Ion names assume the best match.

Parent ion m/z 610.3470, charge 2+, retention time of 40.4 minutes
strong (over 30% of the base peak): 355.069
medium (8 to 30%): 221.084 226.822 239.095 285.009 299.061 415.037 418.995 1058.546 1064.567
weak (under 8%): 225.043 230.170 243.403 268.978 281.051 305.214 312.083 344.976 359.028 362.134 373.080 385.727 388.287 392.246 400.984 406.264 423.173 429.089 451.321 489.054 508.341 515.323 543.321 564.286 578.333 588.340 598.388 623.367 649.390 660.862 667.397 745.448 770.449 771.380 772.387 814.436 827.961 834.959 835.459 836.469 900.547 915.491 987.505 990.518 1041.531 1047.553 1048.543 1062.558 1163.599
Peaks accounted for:
y4	564.286
y6 +HL	814.436
b1 +(tmtpro)-T	406.264
b2 +H	543.321
b4 +LN	770.449
b4++	385.727
a2	515.323
whole tag	305.214
Interpretation: (tmtpro)-THLNFQR
Assignment confidence: likely
Lower-ranked matches: (tmtpro)-THINFQR (unlikely)

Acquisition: The protease here was trypsin. MS/MS acquired on Orbitrap Fusion Lumos.